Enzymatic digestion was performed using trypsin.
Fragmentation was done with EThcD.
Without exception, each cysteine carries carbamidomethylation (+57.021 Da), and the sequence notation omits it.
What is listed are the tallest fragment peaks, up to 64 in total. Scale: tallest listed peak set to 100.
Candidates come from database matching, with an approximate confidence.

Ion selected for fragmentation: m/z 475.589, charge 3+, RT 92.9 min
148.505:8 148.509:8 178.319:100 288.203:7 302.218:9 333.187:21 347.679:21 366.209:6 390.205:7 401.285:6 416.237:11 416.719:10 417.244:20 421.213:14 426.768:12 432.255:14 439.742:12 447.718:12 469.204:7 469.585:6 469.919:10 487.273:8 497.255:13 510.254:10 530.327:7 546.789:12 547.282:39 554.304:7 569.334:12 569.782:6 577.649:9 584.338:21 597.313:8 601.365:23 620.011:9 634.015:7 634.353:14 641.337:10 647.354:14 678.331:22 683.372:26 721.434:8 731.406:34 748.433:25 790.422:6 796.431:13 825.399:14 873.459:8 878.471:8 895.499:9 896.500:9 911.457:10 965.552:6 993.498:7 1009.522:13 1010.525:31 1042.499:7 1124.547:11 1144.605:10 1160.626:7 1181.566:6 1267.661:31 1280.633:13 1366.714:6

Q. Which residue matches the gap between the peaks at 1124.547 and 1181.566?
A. They sit 57.019 apart, and that matches glycine (G) (residue mass 57.021).

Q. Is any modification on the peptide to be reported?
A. Negative.

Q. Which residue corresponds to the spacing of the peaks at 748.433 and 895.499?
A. The interval measures 147.066 and matches phenylalanine (F), residue mass 147.068.

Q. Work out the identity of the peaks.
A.
547.28 y5
731.41 b7
1267.66 c12
1010.53 c9
748.43 c7
601.37 c6
678.33 z6
333.19 y3
347.68 y6²⁺
584.34 b6
417.24 c4
825.40 z7
432.26 y4
421.21 y7²⁺
1280.63 z12
497.26 b9²⁺
1009.52 z9
439.74 b8²⁺
546.79 b10²⁺
416.24 z4
1124.55 z10
469.92 parent-H2O³⁺ isotope
896.50 c8 isotope
895.50 c8
302.22 c3
597.31 b11²⁺
878.47 b8
530.33 c5
993.50 b9
1181.57 z11
366.21 b7²⁺
469.59 parent-H2O³⁺

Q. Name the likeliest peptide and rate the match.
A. KVGDLAFFDVTGR
P(correct): 0.99

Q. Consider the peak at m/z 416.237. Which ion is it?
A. m/z 416.237: z4, the last 4 residues (VTGR), charge 1+.

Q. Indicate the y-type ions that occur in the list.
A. y3, y4, y5, y6 and y7.

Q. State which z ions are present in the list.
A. z4, z6, z7, z9, z10, z11 and z12.